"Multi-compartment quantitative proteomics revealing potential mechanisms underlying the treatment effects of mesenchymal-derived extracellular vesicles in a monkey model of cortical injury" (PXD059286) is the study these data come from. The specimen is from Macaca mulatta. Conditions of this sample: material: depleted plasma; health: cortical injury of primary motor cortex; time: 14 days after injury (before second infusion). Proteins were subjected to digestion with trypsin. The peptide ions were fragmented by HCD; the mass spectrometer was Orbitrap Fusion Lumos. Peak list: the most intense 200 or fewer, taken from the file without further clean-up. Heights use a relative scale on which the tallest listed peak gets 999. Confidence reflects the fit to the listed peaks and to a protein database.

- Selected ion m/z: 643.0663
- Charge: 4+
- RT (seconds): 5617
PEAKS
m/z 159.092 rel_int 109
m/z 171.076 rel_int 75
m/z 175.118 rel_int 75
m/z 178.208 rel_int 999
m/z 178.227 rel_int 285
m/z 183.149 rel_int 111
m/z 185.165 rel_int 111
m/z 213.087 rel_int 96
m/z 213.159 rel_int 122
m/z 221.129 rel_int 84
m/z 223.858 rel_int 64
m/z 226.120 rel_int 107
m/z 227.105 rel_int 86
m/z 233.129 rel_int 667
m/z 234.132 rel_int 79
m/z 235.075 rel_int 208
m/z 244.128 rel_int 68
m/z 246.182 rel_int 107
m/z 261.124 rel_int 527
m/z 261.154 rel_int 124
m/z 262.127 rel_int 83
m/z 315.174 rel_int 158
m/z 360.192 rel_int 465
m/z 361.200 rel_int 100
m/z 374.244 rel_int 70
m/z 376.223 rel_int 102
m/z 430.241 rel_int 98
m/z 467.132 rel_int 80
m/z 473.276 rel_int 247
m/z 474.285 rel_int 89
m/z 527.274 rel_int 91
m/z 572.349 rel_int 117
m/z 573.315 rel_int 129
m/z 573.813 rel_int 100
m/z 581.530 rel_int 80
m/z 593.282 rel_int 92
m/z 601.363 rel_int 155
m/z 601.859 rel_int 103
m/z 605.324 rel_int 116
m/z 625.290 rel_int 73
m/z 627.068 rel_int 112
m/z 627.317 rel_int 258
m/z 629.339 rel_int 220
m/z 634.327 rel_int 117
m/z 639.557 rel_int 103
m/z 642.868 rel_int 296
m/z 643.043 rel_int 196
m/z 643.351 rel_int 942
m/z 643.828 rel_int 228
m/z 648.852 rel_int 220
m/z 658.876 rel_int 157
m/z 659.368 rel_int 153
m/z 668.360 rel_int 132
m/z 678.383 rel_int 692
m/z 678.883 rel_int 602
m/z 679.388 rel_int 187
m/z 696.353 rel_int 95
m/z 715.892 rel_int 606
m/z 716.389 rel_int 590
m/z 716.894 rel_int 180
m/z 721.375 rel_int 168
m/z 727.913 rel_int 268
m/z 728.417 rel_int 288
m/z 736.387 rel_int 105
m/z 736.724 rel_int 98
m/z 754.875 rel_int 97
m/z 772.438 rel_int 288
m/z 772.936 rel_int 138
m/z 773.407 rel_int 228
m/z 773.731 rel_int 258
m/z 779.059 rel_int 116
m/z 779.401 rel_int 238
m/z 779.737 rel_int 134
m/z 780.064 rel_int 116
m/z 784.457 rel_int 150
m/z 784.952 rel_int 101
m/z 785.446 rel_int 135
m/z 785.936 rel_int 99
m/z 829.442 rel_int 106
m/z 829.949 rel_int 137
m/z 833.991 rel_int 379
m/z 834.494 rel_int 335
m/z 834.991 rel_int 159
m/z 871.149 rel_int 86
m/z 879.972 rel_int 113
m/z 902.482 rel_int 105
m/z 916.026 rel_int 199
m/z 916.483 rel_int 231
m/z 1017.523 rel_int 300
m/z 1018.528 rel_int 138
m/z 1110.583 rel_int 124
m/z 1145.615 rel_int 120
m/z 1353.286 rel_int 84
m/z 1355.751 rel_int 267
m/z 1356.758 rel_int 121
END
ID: SM(ox)EDKGM(ox)TNINDGLLRGISMLNK (probable, 90%)
Intensity explained: 21%; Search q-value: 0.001
Peak assignments: {"261.15": "y2", "374.24": "y3", "601.36": "y11^2", "658.88": "y12^2", "715.89": "y13^2", "772.44": "y14^2", "829.44": "y15^2", "879.97": "y16^2", "779.06": "y21^3", "235.08": "b2", "244.13": "y2-17", "171.08": "b2-64", "627.07": "p-64^4", "601.86": "y11^2 M+1", "627.32": "p-64^4 M+1", "716.39": "y13^2 M+1", "716.89": "y13^2 M+2", "772.94": "y14^2 M+1", "779.40": "y21^3 M+1", "779.74": "y21^3 M+2", "829.95": "y15^2 M+1"}